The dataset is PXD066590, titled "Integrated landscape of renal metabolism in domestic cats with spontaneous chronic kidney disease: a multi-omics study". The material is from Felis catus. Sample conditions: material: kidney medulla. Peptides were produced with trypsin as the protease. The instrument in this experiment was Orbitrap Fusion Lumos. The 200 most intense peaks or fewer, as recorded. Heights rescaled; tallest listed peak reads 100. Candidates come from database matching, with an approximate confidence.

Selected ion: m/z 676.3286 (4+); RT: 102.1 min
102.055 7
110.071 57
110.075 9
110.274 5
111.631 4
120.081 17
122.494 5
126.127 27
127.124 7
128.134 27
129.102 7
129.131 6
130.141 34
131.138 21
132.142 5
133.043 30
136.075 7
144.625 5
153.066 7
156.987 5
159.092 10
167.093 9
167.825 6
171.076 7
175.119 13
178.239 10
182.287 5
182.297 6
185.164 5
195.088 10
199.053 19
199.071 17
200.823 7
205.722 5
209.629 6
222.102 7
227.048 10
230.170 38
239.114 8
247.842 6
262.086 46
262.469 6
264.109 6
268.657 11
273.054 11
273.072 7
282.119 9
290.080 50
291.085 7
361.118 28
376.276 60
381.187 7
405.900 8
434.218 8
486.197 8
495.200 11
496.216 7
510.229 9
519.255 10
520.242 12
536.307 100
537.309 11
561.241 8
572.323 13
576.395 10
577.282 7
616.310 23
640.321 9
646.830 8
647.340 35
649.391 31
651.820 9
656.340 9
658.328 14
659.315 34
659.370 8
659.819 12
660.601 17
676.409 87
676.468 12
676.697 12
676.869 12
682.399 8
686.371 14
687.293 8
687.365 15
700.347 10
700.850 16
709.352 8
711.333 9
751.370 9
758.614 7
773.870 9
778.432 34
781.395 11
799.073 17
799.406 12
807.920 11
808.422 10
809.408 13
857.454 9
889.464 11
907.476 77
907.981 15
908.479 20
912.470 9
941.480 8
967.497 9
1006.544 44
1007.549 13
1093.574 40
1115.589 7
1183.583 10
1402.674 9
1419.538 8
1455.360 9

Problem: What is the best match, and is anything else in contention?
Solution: C(cam)EAFGWHTVIVDGHSVEELC(cam)K(tmt) - 0.99

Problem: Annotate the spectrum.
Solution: 376.276 [y1], 536.307 [y2], 268.657 [y2^2+], 649.391 [y3], 778.432 [y4], 907.476 [y5], 1006.544 [y6], 1093.574 [y7], 1402.674 [y10], 807.920 [y12^2+], 857.454 [y13^2+], 781.395 [y18^3+], 290.080 [b2], 361.118 [b3], 495.200 [b8^2+], 889.464 [y5-H2O], 967.497 [y15-H2O^2+], 486.197 [b8-H2O^2+], 133.043 [a1], 262.086 [a2], 167.093 [int. GH-CO], 195.088 [int. GH], 239.114 [int. HT], 264.109 [int. GHS-H2O], 282.119 [int. GHS], 381.187 [int. GHSV], 102.055 [imm E], 110.071 [imm H], 120.081 [imm F], 159.092 [imm W], 230.170 [cleaved tag], 126.127 [reporter ion], 127.124 [reporter ion], 128.134 [reporter ion], 129.131 [reporter ion], 130.141 [reporter ion], 131.138 [reporter ion], 132.142 [reporter ion M+1], 291.085 [b2 M+1], 537.309 [y2 M+1], 808.422 [y12^2+ M+1], 908.479 [y5 M+1], 1007.549 [y6 M+1]

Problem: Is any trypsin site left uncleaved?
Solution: Zero missed sites.

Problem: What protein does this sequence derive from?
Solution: Transketolase (TKT, A0ABI7YVR3), residues 269 to 289.